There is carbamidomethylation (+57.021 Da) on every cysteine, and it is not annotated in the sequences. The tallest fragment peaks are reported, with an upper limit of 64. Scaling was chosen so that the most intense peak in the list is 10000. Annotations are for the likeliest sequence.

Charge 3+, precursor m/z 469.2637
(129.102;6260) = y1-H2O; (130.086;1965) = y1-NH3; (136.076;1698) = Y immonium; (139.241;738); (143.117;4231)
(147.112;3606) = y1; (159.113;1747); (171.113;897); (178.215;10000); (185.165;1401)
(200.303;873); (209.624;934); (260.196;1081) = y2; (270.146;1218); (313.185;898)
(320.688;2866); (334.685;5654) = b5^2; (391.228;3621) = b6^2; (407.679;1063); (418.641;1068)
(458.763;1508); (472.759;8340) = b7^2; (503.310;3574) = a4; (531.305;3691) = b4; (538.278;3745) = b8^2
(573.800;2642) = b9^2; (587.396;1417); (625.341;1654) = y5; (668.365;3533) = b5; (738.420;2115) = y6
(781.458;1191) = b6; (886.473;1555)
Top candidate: RLNFHLYMALK
Confidence: 0.99
Calculated monoisotopic mass: 1404.7700 Da
Precursor mass error: -0.5 ppm
Share of listed intensity explained: 63%
Backbone bonds with an ion: 7 of 10
Protein match: Bystin (BYSL, Q13895)
Protein positions: 267-277
Taxon: Homo sapiens

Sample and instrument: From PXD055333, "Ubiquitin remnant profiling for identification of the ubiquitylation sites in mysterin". Sample species: Homo sapiens. Experimental condition: strain: HEK293T; material: cells; extract: K-ε-GG ubiquitin remnant peptide enrichment. Enzyme: trypsin. Spectra from Orbitrap Fusion Lumos, fragmentation method HCD.